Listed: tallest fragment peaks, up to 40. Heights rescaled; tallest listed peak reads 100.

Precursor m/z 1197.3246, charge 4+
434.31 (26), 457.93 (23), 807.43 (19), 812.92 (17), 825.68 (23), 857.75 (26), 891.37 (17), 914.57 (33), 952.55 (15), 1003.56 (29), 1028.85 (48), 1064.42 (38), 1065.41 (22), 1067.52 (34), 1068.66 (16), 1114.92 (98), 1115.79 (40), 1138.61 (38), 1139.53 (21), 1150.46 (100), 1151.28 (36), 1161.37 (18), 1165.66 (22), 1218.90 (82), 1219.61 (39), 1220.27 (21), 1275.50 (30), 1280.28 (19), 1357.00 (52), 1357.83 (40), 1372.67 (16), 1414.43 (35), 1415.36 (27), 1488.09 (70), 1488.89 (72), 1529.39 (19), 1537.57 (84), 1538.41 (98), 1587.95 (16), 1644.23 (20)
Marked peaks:
b1	434.31
y8++	457.93
y23+++	812.92
b12++ or y7	857.75
y17++	891.37
y8	914.57
b5	952.55
y19++	1028.85
y20++	1064.42
b6	1067.52
b6 M+1	1068.66
y21++	1114.92
b7	1138.61
b7 M+1	1139.53
y22++	1150.46
y23++	1218.90
y24++	1275.50
b19++	1280.28
y25++	1357.00
b9	1372.67
y26++	1414.43
y27++	1488.09
y28++	1537.57
b39+++	1538.41
y30++	1644.23
Interpretation: [iTRAQ8plex]-EM[Oxidation]QENDASM[Oxidation]QNVVFDYLHATAFQGTPLAQAVEGPSENVRR
ID confidence: 99%
Theoretical neutral mass: 4785.2706 Da
Mass error: -0.3 ppm
Cleavages seen: 19 of 39
Source protein: Cytochrome b-c1 complex subunit 1, mitochondrial (Uqcrc1, Q68FY0)
Measured neutral mass: 4785.269 Da
Order taken from the database: M2-N5, S8-M9, N11-V12, F22-Q23, G24-E32, G33-R39

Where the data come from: The sample derives from Rattus rattus. Cleavage enzyme: trypsin. Tandem mass spectra were obtained on LTQ Orbitrap Velos by means of CID fragmentation. The fragment scans are low resolution (about ±0.5 m/z).